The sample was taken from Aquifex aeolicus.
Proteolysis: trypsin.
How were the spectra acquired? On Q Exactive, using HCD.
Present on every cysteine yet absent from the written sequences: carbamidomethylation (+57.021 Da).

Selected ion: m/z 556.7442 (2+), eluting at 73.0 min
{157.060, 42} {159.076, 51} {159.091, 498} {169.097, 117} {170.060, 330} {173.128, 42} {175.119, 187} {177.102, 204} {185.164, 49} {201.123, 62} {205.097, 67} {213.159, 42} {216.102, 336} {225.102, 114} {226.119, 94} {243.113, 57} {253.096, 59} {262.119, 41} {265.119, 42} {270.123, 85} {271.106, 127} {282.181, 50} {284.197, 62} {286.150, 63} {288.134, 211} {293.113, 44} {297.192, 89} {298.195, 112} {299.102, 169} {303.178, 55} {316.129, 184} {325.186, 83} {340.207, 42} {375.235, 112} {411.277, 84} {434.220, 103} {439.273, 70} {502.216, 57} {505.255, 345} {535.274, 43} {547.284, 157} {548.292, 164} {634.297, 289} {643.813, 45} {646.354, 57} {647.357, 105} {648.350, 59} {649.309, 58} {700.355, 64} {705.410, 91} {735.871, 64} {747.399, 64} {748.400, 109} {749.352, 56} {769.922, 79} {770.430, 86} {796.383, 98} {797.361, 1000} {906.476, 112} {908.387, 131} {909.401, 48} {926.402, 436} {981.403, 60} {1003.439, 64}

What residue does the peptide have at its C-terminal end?
Residue: arginine (R).

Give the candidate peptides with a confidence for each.
WEYEAMQR (prob. 99%)

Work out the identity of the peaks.
175.119 (y1); 303.178 (y2); 434.220 (y3); 505.255 (y4); 634.297 (y5); 797.361 (y6); 926.402 (y7); 316.129 (b2); 286.150 (y2-NH3); 908.387 (y7-H2O); 288.134 (a2); 265.119 (int(EY-CO)); 293.113 (int(EY)); 159.091 (immonium W)

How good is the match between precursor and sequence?
A theoretical m/z of 556.7451 puts the error at -1.6 ppm.